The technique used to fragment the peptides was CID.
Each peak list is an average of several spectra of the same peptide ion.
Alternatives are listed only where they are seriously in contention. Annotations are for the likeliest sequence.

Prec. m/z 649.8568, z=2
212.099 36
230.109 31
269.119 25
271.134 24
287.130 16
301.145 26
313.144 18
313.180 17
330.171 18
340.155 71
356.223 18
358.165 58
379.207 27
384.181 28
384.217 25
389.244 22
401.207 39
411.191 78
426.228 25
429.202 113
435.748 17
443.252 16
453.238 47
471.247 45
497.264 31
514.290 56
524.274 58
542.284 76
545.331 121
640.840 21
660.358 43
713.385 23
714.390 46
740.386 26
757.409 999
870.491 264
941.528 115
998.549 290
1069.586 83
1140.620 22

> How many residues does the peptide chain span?
14 residues.

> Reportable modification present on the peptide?
Negative.

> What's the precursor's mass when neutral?
1297.699 Da, which is the difference m/z − 1.00728 multiplied by 2.

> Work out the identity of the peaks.
389.244 -> y3 +TIR; 545.331 -> y5 +GV; 660.358 -> y6 +D; 757.409 -> y7 +P; 379.207 -> y7 2+; 870.491 -> y8 +L; 435.748 -> y8 2+; 941.528 -> y9 +A; 998.549 -> y10 +G; 1069.586 -> y11 +A; 1140.620 -> y12 +A; 230.109 -> b3 +ASA; 301.145 -> b4 +A; 358.165 -> b5 +G; 429.202 -> b6 +A; 542.284 -> b7 +L; 740.386 -> y7-NH3; 212.099 -> b3-H2O; 340.155 -> b5-H2O; 411.191 -> b6-H2O; 524.274 -> b7-H2O; 330.171 -> a5; 401.207 -> a6; 514.290 -> a7; 640.840 -> p-H2O 2+; 271.134 -> internal AAGA; 287.130 -> internal SAAG; 313.180 -> internal AGAL

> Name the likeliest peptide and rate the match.
ASAAGALPDGVTIR (99%)

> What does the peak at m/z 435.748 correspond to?
At m/z 435.748 the ion is y8 2+, which denotes the last 8 residues (LPDGVTIR), charge 2+.

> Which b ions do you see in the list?
b3, b4, b5, b6 and b7.

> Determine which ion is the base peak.
The ion y7 accounts for m/z 757.409: the last 7 residues (PDGVTIR), charge 1+.